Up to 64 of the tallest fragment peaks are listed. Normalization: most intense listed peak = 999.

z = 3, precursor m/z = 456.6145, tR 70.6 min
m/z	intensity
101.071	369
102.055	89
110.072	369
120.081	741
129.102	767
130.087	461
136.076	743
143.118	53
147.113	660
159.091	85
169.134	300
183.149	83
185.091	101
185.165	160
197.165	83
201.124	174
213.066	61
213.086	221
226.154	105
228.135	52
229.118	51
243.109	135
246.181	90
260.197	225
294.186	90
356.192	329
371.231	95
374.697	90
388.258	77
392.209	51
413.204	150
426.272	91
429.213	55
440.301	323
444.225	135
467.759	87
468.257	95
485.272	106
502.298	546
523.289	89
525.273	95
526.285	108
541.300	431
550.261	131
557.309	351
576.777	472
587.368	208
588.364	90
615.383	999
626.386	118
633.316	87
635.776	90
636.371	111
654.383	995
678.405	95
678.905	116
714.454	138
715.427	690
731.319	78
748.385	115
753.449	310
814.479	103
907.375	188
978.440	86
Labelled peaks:
101.071 → Imm-Q
129.102 → y1-H2O
130.087 → y1-NH3
147.113 → y1
226.154 → b2
260.197 → y2
356.192 → internal INQ
371.231 → y3-NH3
388.258 → y3
413.204 → internal PTVD
426.272 → b4
485.272 → y4-NH3
502.298 → y4
523.289 → b5-H2O
526.285 → internal PTVDL
541.300 → b5
615.383 → y5
626.386 → a6
636.371 → b6-H2O
654.383 → b6
714.454 → y6
753.449 → b7
Sequence: KPTVDLVINQLK (99%)
Molecular formula: C62H110N16O18 | Mass error: +2.4 ppm | Matched intensity: 49% | Protein: Sacsin (Sacs, Q9JLC8) | Species: Mus musculus | Precursor neutral mass: 1366.822 Da

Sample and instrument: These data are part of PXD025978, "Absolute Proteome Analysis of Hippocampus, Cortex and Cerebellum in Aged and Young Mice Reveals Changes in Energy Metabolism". This sample is of Mus musculus origin. Sample details: strain: C57BL/10J; extract: SDS lysate, MED FASP LysC and trypsin digest. The proteins underwent trypsin digestion. Run on Q Exactive HF, fragmented with HCD.